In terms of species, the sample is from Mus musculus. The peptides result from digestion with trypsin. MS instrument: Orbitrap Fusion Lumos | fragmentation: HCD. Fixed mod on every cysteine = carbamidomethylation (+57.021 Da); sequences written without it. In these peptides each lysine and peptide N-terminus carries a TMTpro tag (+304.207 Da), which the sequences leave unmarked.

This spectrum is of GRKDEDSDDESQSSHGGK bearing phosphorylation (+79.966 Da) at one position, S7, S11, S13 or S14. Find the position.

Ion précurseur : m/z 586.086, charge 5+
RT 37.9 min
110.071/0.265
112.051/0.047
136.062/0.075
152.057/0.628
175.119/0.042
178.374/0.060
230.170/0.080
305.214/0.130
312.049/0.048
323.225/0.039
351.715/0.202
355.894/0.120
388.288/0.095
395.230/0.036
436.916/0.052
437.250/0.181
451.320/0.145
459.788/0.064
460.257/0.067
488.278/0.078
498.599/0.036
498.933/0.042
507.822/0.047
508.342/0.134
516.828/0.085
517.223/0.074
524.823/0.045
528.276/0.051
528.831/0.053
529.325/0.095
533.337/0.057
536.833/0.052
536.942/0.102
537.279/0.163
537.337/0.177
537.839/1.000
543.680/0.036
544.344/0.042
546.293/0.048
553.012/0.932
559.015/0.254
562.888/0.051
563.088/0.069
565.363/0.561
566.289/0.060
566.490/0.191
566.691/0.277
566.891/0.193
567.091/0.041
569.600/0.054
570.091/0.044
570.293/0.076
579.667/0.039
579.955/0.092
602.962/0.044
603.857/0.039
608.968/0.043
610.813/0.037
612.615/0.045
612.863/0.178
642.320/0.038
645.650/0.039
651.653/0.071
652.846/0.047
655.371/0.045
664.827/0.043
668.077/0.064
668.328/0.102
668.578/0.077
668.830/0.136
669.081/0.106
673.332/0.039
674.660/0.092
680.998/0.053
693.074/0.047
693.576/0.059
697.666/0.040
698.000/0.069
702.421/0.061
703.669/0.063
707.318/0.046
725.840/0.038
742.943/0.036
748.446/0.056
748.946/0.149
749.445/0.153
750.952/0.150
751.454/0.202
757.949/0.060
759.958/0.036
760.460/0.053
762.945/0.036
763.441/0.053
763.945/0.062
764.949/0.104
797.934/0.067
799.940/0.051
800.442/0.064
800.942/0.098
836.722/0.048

What is seen for y8^2 at 546.293, b9^3 at 569.600 and y10^2 at 668.328 fits S7 and does not fit S11. Looking at y8^2 at 546.293, b9^3 at 569.600 and y10^2 at 668.328, the match is with S7, not with S13. The signal assigned to y8^2 at 546.293, b9^3 at 569.600 and y10^2 at 668.328 is compatible with S7 and not with S14. The position is S7, as in GRKDEDS[+79.9663]DDESQSSHGGK.

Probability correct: 95%
Fragment assignments: y3 (565.363) | precursor-H3PO4^5 M+1 (566.691) | imm(H) (110.071) | y4^2 (351.715) | precursor-H3PO4^5 M+2 (566.891) | precursor-H3PO4^5 (566.490) | b6^3 (437.250) | y1 (451.320) | y10^2 M+1 (668.830) | y2 (508.342) | cleaved tag (305.214) | b4^3 (355.894) | y10^2 (668.328) | y4 (702.421) | b4^2 (533.337) | b9^3 (569.600) | y8^2 (546.293) | b10^3 (612.615) | b6^2 (655.371) | b4-NH3^2 (524.823) | precursor-H3PO4^5 M+3 (567.091) | y11^2 (725.840) | y9^2 (610.813) | y5^2 (395.230)